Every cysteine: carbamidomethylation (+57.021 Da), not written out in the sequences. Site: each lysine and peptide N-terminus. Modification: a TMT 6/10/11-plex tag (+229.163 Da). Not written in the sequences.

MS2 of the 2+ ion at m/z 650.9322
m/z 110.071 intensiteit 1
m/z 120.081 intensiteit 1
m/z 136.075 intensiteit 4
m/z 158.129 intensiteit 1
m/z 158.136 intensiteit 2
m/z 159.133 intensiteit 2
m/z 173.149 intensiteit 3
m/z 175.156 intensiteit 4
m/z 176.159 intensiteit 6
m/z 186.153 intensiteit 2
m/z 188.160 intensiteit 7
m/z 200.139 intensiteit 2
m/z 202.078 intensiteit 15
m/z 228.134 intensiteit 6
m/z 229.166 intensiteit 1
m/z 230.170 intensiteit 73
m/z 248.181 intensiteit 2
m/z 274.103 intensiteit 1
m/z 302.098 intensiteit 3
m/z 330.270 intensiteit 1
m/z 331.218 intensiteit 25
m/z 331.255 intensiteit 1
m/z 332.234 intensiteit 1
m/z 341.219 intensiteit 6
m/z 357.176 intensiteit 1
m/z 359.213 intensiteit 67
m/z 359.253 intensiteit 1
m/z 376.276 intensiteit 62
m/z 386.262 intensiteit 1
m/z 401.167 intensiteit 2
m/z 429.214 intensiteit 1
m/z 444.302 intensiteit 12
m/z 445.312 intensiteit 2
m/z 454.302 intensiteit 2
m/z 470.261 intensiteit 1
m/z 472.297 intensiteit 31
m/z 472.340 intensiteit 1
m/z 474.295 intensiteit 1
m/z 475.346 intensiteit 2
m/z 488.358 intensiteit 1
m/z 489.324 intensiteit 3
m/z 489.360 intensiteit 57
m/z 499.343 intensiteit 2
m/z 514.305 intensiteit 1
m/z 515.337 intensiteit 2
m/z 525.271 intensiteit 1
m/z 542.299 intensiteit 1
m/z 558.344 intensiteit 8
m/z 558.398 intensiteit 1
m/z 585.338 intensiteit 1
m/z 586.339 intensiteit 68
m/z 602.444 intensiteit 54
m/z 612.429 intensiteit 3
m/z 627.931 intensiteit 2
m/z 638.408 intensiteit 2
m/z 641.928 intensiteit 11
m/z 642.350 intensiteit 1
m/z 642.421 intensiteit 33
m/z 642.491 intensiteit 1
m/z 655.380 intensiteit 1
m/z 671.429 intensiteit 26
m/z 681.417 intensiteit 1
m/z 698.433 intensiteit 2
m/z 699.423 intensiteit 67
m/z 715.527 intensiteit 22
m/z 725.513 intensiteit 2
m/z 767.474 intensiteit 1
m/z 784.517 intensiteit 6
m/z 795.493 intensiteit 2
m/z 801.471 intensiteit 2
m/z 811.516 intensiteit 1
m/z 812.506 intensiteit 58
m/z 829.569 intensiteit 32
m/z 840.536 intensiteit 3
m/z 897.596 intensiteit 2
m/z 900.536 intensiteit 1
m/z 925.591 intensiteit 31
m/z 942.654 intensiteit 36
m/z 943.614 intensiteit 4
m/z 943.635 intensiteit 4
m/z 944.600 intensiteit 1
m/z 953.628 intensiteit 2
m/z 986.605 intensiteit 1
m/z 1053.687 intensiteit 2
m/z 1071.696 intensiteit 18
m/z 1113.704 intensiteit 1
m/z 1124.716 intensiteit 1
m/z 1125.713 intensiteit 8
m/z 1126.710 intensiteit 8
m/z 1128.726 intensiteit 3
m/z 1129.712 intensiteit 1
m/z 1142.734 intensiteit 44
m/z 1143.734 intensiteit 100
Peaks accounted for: LN-CO internal (200.139); LN internal (228.134); whole tag (230.170); a1 (331.218); LNI internal (341.219); b1 (359.213); y1-NH3 (359.253); y1 (376.276); a2 (444.302); LNII internal (454.302); b2 (472.297); y2 (489.360); a3 (558.344); b3 (586.339); y3 (602.444); precursor-H2O(2+) (641.928); precursor-NH3(2+) (642.421); a4 (671.429); b4-H2O (681.417); b4 (699.423); y4 (715.527); a5 (784.517); b5 (812.506); y5 (829.569); a6 (897.596); b6 (925.591); y6 (942.654)
First choice: ELNIILK (45%); ELNLLIK (45%); EINLLLK (10%)
Observed mass: 1299.850 Da

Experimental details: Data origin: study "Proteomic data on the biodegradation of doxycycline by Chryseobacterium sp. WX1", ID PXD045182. Sample: Chryseobacterium sp. P567. Recorded for this sample: strain: WX1; material: cells; time: 24 h; medium: doxycycline degradation medium. Proteins were digested with trypsin. Instrument used: Orbitrap Exploris 480. Fragmentation used: HCD.